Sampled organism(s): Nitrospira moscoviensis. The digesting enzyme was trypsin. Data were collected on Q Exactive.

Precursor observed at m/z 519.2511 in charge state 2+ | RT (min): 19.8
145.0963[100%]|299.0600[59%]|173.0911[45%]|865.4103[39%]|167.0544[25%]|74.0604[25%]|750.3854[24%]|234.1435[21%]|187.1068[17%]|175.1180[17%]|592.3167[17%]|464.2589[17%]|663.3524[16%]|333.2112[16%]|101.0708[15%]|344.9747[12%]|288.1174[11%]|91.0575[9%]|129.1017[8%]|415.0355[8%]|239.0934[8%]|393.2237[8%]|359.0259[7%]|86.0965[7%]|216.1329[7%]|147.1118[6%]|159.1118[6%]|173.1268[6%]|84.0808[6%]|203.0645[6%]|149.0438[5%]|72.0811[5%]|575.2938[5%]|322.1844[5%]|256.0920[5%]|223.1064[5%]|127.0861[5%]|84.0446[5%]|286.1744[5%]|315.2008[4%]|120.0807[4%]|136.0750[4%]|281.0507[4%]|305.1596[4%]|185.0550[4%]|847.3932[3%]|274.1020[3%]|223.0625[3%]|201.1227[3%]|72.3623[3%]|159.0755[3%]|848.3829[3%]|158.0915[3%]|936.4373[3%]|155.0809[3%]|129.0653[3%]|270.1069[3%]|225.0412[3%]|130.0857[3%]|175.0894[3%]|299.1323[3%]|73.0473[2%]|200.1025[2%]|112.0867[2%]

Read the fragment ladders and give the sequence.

In neutral form, the 2+ precursor at m/z 519.2511 has a mass of 1036.488 Da.

The y ladder begins at 19.018 (water plus a proton) and is read from the C-terminus:
y1 175.1180: +156.1002 = R
y2 322.1844: +147.0664 = F
y3 393.2237: +71.0393 = A
y4 464.2589: +71.0352 = A
y5 592.3167: +128.0578 = Q
y6 663.3524: +71.0357 = A
y7 750.3854: +87.0330 = S
y8 865.4103: +115.0249 = D
Last y ion to MH+: 172.08 = a mass that would fit A + T

From a start of one proton (1.007), the b ions read from the N-terminal end:
b2 173.0911: +172.0838 = a mass that would fit A + T
b3 288.1174: +115.0263 = D

Combined: <172.0838>DSAQAAFR. These steps give only the mass of each gap.

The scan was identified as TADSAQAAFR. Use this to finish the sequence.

- TA: calculated 172.085, observed 172.0838
Peptide mass: 1036.494 Da (calculated).

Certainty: confident, 99%
Assignments:
a2 145.0963
b2 173.0911
y8 865.4103
a1 74.0604
y7 750.3854
y1 175.1180
y5 592.3167
y4 464.2589
y6 663.3524
Imm-Q 101.0708
b3 288.1174
y3 393.2237
internal-DS 203.0645
y5-NH3 575.2938
y2 322.1844
internal-ADS-H2O 256.0920
Imm-Q-NH3 84.0446
Imm-F 120.0807
y2-NH3 305.1596
internal-DS-H2O 185.0550
y8-H2O 847.3932
internal-ADS 274.1020
internal-SA 159.0755
y8-NH3 848.3829
y1-NH3 158.0915
b2-H2O 155.0809
b3-H2O 270.1069
internal-AQ 200.1025
Imm-R-NH3 112.0867